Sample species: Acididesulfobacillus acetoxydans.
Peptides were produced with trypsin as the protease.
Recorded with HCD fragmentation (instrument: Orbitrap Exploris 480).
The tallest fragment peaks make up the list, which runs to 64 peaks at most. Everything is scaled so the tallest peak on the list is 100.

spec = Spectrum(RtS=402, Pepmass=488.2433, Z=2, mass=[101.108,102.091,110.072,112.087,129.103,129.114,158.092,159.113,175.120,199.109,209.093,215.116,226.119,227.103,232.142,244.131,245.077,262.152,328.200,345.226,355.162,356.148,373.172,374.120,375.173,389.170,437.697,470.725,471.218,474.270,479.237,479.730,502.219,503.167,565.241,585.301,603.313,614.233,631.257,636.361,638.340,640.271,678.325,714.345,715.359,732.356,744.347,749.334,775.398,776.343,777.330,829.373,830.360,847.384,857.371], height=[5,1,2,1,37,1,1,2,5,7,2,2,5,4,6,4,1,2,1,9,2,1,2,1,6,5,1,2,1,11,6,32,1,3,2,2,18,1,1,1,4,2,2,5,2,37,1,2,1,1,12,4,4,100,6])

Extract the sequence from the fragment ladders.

The precursor at m/z 488.2433 with charge 2+ has a neutral mass of 974.472 Da.

We read the y series from the C-terminus, starting from water plus a proton (19.018):
y1 175.120: +156.102 = R
y2 232.142: +57.022 = G
y3 345.226: +113.084 = L/I
y4 474.270: +129.044 = E
y5 603.313: +129.043 = E
y6 732.356: +129.043 = E
y7 847.384: +115.028 = D
Delta mass, final y ion to intact peptide (MH+): 128.10 = K

The b series goes from the N-terminus, and its starting value is a proton (1.007):
b2 244.131: +243.124 = a gap consistent with D + K, or R + S
b3 373.172: +129.041 = E
b4 502.219: +129.047 = E
b5 631.257: +129.038 = E
b6 744.347: +113.090 = L/I
The last b ion falls 213.12 short of MH+ minus water, which corresponds to a gap consistent with G + R, or N + V

The matched peptide reads KDEEEIGR and has a calculated mass of 974.467 Da. The masses do not tell L from I, so that choice is not read from the ladders.

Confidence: 99%
Fragment annotation:
- 175.12: y(1)
- 232.14: y(2)
- 345.23: y(3)
- 474.27: y(4)
- 603.31: y(5)
- 732.36: y(6)
- 847.38: y(7)
- 244.13: b(2)
- 373.17: b(3)
- 502.22: b(4)
- 631.26: b(5)
- 744.35: b(6)
- 158.09: y(1)-NH3
- 215.12: y(2)-NH3
- 328.20: y(3)-NH3
- 585.30: y(5)-H2O
- 714.35: y(6)-H2O
- 829.37: y(7)-H2O
- 830.36: y(7)-NH3
- 226.12: b(2)-H2O
- 227.10: b(2)-NH3
- 355.16: b(3)-H2O
- 356.15: b(3)-NH3
- 614.23: b(5)-NH3
- 101.11: a(1)
- 479.24: precursor-H2O²⁺
- 479.73: precursor-NH3²⁺
- 245.08: DE internal
- 374.12: DEE internal
- 503.17: DEEE internal
- 112.09: imm. R-NH3
- 129.11: imm. R